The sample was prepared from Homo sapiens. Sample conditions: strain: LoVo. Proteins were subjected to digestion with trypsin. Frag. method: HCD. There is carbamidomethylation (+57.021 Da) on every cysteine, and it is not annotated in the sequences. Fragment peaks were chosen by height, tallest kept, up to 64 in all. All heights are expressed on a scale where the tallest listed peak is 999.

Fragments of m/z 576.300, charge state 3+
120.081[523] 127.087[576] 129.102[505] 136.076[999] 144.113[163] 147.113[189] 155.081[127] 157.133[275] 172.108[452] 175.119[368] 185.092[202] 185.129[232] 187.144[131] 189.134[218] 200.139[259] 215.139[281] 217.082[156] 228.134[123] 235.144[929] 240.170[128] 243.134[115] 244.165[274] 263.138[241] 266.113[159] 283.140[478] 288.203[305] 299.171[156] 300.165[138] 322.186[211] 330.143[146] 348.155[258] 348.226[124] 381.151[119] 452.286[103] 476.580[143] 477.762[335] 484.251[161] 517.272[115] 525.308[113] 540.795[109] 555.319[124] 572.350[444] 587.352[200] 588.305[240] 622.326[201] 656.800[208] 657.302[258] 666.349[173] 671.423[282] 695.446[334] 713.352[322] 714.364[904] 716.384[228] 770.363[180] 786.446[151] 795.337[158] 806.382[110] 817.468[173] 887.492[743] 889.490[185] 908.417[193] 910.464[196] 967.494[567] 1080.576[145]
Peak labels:
Imm-Y	136.076
a1	144.113
b1	172.108
y1	175.119
internal IGG	228.134
b2-NH3	283.140
y2	288.203
b2	300.165
internal PSY-H2O	330.143
internal PSY	348.155
internal GGHE	381.151
y13+++	476.580
b4	484.251
y10++	540.795
y5	587.352
y11++	622.326
y13++	714.364
y6	716.384
y8	910.464
y9	967.494
y10	1080.576
Match: (+43.01)-KQPSYIGGHEGLELR
Confidence in the match: 0.99
Formula: C75H119N23O24; Calculated monoisotopic mass: 1725.8798 Da; Share of listed intensity explained: 37%; Bonds covered: 10 of 14; Order taken from the database: P3-S4, G8-H9, G11-E13